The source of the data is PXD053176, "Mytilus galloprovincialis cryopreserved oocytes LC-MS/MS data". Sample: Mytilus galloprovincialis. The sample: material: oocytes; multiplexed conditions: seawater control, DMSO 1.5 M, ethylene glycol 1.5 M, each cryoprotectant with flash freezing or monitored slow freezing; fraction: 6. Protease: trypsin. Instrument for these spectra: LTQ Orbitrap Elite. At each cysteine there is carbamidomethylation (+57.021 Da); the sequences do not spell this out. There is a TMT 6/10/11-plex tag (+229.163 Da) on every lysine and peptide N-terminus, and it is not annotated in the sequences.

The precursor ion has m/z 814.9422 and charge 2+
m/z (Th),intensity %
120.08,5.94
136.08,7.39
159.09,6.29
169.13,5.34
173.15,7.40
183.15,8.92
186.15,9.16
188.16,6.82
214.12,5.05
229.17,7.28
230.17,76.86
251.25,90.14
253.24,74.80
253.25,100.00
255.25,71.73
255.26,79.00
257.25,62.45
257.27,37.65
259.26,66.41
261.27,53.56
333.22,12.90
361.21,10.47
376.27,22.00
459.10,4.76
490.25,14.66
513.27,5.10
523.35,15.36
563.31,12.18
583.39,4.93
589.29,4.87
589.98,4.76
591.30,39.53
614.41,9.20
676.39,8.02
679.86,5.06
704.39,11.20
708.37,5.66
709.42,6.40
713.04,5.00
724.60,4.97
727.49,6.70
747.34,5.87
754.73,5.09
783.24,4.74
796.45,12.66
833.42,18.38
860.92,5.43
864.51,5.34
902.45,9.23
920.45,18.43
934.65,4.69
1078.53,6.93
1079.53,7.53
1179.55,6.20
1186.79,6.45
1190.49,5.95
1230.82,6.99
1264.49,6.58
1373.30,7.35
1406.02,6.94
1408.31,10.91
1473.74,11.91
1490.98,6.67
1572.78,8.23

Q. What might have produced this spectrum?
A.
1. METIESWFK (firm)

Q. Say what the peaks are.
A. imm F (120.08), imm W (159.09), tag ion (230.17), a1 (333.22), b1 (361.21), y1 (376.27), b2 (490.25), y2 (523.35), a3 (563.31), b3 (591.30), a4 (676.39), b4 (704.39), y3 (709.42), y4 (796.45), b5 (833.42), b6-H2O (902.45), b6 (920.45)

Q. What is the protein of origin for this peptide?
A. Nucleoporin NDC1 (MGAL_10B067623, A0A8B6CP56), residues 1 to 9.